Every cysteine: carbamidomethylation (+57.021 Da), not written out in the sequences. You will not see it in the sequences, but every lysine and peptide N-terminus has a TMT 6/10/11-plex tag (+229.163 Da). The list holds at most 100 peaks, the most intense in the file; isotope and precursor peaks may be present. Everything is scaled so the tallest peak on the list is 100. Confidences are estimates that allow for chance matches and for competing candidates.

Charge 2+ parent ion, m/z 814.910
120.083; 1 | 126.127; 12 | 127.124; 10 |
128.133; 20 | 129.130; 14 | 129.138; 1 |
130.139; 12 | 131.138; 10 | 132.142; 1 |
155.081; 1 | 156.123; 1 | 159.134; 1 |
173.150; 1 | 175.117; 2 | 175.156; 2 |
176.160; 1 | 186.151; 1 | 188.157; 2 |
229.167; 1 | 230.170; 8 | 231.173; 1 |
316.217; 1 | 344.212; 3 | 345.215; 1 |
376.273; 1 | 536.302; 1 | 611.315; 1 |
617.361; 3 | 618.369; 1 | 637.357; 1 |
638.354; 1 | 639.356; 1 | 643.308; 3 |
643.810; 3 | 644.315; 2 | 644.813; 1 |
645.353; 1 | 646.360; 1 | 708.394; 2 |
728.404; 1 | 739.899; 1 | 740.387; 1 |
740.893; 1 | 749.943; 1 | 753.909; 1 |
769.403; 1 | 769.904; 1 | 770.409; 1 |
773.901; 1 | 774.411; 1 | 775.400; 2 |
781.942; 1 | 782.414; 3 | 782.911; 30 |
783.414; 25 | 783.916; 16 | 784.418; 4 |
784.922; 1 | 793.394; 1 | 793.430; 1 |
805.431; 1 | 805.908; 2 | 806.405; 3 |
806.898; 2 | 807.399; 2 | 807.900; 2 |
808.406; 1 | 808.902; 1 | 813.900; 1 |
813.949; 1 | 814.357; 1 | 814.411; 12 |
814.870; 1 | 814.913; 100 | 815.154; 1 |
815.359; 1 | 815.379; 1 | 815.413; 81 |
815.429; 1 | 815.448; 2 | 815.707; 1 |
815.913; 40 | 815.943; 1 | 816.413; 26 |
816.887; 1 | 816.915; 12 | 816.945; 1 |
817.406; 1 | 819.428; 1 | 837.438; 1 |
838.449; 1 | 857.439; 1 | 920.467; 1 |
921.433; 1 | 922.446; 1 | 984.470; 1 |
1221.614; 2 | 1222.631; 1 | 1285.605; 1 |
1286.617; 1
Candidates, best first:
#1 NPGFM[Oxidation]EATCK: 99%
Molecular formula: C64[13C]8H115N15[15N]2O21S2; Calculated mass: 1627.8104 Da; Intensity explained: 58%; Bond coverage: 7 of 9; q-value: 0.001; Observed mass: 1627.805 Da
Labelled peaks:
y1 +K: 376.273
y2 +C: 536.302
y3 +T: 637.357
y4 +A: 708.394
y5 +E: 837.438
y6 +M[Oxidation]: 984.470
y9 +PGF: 1285.605
y9^2: 643.308
b1 +N: 344.212
b4 +PGF: 645.353
b6 +M[Oxidation]E: 921.433
y5-18: 819.428
y6-64: 920.467
y9-64: 1221.614
b6-64: 857.439
a1: 316.217
a4: 617.361
p-64^2: 782.911
p-18^2: 805.908
p-17^2: 806.405
p^2: 814.913
F immonium: 120.083
intact tag: 230.170
tag reporter: 126.127
tag reporter: 127.124
tag reporter: 128.133
tag reporter: 129.130
tag reporter: 129.138
tag reporter: 130.139
tag reporter: 131.138
tag reporter isotope: 132.142
intact tag isotope: 231.173
b1 isotope: 345.215
a4 isotope: 618.369
y9^2 isotope: 643.810
y9^2 2nd isotope: 644.315
y9^2 3rd isotope: 644.813
b4 isotope: 646.360
p-64^2 isotope: 783.414
p-64^2 2nd isotope: 783.916
p-64^2 3rd isotope: 784.418
y5 isotope: 838.449
y9 isotope: 1286.617

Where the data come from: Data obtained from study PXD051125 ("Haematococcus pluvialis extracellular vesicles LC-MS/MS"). Conditions of this sample: organism: Haematococcus pluvialis; material: extracellular vesicles from culture medium; treatment: high light (350 µmol/m2/s) and sodium acetate (45 mM) stress; extract: exosome protein extraction kit, tryptic peptides; method: TMT labelling, HPLC fractionation, LC-MS/MS. The peptides result from digestion with trypsin.